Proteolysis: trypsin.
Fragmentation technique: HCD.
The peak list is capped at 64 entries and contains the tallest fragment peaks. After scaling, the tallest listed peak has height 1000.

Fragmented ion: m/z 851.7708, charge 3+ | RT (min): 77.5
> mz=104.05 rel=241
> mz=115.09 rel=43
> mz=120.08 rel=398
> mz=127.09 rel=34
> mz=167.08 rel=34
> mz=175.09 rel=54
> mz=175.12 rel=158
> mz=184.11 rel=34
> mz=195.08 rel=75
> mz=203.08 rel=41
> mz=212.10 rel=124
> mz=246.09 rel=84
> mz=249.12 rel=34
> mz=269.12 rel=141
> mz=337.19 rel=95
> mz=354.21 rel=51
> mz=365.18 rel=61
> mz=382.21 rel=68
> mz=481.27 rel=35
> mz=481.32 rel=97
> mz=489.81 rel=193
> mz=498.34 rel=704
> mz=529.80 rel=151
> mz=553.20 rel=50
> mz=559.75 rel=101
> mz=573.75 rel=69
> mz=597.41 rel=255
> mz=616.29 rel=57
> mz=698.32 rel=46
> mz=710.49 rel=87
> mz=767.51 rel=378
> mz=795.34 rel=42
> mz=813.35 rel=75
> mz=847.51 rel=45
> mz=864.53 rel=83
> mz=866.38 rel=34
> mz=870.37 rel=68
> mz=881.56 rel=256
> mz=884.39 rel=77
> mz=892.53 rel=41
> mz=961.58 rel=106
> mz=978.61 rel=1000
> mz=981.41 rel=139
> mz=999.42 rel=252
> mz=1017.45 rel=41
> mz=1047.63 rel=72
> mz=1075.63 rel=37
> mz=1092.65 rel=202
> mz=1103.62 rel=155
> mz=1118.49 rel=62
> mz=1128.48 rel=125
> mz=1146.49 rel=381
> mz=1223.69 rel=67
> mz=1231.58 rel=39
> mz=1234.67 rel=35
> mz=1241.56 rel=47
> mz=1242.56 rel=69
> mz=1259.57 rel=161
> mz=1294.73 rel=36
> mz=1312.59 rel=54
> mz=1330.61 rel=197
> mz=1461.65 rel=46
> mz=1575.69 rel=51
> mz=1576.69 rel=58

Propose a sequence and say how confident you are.
1. EFGINHDADFLAMNPNGLVPLLR (confidence 99%)

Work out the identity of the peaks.
y1 175.12, y4 498.34, y5 597.41, y6 710.49, y7 767.51, y8 881.56, y9 978.61, y9++ 489.81, y10 1092.65, y11 1223.69, y12 1294.73, b6 698.32, b7 813.35, b8 884.39, b9 999.42, b10 1146.49, b10++ 573.75, b11 1259.57, b12 1330.61, b13 1461.65, b14 1575.69, y4-NH3 481.32, y8-NH3 864.53, y9-NH3 961.58, y10-NH3 1075.63, b7-H2O 795.34, b8-H2O 866.38, b9-H2O 981.41, b10-H2O 1128.48, b11-H2O 1241.56, b12-H2O 1312.59, a2 249.12, a10 1118.49, a11 1231.58, internal-AM-CO 175.09, internal-NP-CO 184.11, internal-AM 203.08, internal-NP 212.10, internal-MN 246.09, internal-PNG 269.12, internal-PNGL 382.21, imm(M) 104.05, imm(F) 120.08, b11-H2O isotope 1242.56, b14 isotope 1576.69

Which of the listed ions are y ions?
y1, y4, y5, y6, y7, y8, y9, y10, y11 and y12.